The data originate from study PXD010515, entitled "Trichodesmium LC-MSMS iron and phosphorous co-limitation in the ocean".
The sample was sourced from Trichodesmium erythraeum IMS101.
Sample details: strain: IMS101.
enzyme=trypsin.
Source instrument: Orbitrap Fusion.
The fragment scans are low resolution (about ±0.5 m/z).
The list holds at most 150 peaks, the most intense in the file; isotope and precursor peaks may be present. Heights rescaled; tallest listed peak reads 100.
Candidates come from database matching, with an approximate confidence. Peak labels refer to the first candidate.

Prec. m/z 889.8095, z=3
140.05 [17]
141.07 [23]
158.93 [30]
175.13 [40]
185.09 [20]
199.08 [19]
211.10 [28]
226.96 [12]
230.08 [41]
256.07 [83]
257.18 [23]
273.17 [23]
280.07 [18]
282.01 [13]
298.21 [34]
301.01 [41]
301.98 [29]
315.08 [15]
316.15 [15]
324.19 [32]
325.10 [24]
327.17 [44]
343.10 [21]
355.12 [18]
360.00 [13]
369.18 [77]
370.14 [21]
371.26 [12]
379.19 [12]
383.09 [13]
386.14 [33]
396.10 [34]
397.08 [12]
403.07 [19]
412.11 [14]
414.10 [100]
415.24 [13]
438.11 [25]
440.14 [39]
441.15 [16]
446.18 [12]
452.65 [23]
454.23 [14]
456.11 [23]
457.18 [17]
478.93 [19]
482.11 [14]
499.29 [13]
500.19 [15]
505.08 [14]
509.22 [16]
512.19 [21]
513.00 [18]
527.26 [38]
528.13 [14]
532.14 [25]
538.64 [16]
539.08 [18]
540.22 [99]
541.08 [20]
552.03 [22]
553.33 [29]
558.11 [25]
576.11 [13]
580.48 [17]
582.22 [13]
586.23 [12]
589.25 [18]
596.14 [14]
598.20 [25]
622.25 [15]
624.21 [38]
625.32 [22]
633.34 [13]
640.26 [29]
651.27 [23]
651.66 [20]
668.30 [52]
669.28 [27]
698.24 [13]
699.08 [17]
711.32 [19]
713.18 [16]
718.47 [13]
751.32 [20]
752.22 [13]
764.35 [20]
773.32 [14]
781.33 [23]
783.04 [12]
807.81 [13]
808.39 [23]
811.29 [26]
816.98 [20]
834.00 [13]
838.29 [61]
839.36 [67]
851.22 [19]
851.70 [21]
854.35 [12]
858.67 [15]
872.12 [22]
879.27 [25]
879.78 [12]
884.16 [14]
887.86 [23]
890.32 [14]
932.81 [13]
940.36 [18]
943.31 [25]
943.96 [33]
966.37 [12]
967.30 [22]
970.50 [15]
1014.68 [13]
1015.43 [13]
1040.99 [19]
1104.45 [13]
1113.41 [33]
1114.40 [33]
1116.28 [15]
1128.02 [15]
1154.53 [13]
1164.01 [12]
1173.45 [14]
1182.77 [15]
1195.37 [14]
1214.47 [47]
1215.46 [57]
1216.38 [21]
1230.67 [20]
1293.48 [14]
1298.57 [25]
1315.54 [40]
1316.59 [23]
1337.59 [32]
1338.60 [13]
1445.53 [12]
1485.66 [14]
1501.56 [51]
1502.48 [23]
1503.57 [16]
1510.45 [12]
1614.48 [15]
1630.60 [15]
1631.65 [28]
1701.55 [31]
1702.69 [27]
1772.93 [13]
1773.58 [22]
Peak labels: 175.13 = y1 +R, 403.07 = y3 +LD, 540.22 = y4 +H, 668.30 = y5 +Q, 781.33 = y6 +L, 838.29 = y7 +G, 1113.41 = y9 +FQ, 1214.47 = y10 +T, 1315.54 = y11 +T, 1501.56 = y13 +GE, 751.32 = y13^2, 1630.60 = y14 +E, 1701.55 = y15 +A, 943.31 = y17^2 +LA, 1014.68 = y19^2 +AA, 158.93 = b2 +AS, 230.08 = b3 +A, 301.01 = b4 +A, 414.10 = b5 +L, 527.26 = b6 +I, 640.26 = b7 +L, 711.32 = b8 +A, 396.10 = b5-H2O, 509.22 = b6-H2O, 622.25 = b7-H2O, 764.35 = b9-H2O or y6-NH3, 851.22 = y15^2 or b18^2, 966.37 = y8 or b11, 1298.57 = y25^2 or y11-NH3, 397.08 = b5-H2O iso1, 415.24 = b5 iso1, 528.13 = b6 iso1, 541.08 = y4 iso1, 669.28 = y5 iso1, 1316.59 = y11 iso1, 1502.48 = y13 iso1, 1702.69 = y15 iso1
Suggested sequence: ASAALILAALAAEGETTFQGLQHLDR
Estimated probability: 0.99
Modified residues: none; Elemental formula: C117H191N33O38; Monoisotopic mass: 2666.4028 Da; Explained intensity: 33%; Cleavages seen: 20 of 25; Protein match: UDP-N-acetylglucosamine 1-carboxyvinyltransferase (murA, Q10ZM1); Residues: 406-431; Species: Trichodesmium erythraeum; Neutral mass: 2666.407 Da